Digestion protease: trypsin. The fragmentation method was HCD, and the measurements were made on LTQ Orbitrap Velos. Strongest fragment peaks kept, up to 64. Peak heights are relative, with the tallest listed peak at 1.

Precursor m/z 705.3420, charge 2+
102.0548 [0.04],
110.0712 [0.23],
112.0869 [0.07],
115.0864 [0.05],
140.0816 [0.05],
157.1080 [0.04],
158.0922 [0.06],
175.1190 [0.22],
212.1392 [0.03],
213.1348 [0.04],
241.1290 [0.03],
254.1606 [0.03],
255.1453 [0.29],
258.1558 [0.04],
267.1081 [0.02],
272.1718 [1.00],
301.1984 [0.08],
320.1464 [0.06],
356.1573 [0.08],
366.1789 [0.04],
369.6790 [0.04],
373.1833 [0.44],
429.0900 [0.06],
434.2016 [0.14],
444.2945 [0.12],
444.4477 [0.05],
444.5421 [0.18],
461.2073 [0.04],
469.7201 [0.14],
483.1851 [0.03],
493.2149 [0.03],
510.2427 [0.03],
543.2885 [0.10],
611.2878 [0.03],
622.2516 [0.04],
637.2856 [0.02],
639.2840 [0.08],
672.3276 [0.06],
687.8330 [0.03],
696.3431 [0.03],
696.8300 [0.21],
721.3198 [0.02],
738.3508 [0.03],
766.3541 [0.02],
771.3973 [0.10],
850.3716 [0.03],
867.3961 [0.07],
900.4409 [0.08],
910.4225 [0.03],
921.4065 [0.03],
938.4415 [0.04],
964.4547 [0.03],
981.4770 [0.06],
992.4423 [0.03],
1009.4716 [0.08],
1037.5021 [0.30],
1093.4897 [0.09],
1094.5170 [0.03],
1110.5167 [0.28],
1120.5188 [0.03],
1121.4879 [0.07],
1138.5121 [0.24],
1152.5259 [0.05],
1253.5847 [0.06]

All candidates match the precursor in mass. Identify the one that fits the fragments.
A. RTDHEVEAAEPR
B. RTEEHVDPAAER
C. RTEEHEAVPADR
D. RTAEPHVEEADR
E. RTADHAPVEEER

Candidate A.

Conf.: 99%
Marked peaks: 175.1190 is y1 | 272.1718 is y2 | 543.2885 is y5 | 672.3276 is y6 | 771.3973 is y7 | 900.4409 is y8 | 1037.5021 is y9 | 1152.5259 is y10 | 1253.5847 is y11 | 258.1558 is b2 | 373.1833 is b3 | 510.2427 is b4 | 639.2840 is b5 | 738.3508 is b6 | 369.6790 is b6++ | 867.3961 is b7 | 434.2016 is b7++ | 938.4415 is b8 | 469.7201 is b8++ | 1009.4716 is b9 | 1138.5121 is b10 | 157.1080 is y1-H2O | 158.0922 is y1-NH3 | 254.1606 is y2-H2O | 255.1453 is y2-NH3 | 241.1290 is b2-NH3 | 356.1573 is b3-NH3 | 493.2149 is b4-NH3 | 721.3198 is b6-NH3 | 850.3716 is b7-NH3 | 921.4065 is b8-NH3 | 461.2073 is b8-NH3++ | 992.4423 is b9-NH3 | 1121.4879 is b10-NH3 | 611.2878 is a5 | 981.4770 is a9 | 1110.5167 is a10 | 696.3431 is p-H2O++ | 696.8300 is p-NH3++ | 267.1081 is HE internal | 366.1789 is HEV internal | 483.1851 is TDHE internal | 102.0548 is immonium E | 110.0712 is immonium H | 112.0869 is immonium R-NH3